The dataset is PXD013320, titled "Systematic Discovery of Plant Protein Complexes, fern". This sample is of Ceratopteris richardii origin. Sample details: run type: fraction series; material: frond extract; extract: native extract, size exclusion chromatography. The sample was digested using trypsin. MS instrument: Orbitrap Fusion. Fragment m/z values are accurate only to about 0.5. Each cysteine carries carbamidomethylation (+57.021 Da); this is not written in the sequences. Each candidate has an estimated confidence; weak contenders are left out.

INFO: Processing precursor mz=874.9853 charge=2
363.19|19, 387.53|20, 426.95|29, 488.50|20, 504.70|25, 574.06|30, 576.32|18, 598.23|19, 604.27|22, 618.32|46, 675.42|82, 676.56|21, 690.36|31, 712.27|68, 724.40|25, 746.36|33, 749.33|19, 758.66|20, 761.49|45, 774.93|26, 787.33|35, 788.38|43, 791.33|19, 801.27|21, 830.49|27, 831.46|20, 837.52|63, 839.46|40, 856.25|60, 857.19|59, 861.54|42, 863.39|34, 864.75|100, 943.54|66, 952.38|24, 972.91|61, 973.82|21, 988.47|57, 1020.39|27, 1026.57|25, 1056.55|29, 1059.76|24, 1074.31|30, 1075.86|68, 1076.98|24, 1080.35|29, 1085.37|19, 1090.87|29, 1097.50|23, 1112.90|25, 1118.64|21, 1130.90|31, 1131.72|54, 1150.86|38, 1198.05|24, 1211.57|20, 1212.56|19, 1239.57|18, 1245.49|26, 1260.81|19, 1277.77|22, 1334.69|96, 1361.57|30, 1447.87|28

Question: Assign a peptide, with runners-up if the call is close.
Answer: VAMLGFAASILGEAITGK (secure, 99%)

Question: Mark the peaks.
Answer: 618.32: y6, 675.42: y7, 676.56: y7 13C, 690.36: b7, 724.40: y15²⁺, 761.49: b8, 788.38: y8, 830.49: b9-H2O, 943.54: b10-H2O, 988.47: y10, 1056.55: b11-H2O, 1059.76: y11, 1130.90: y12, 1131.72: b12, 1260.81: b13 or y13-NH3, 1277.77: y13, 1334.69: y14, 1447.87: y15

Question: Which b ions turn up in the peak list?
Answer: b7, b8 and b12.

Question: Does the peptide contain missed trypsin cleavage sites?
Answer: No, none.

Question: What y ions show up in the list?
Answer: y6, y7, y8, y10, y11, y12, y13, y14 and y15.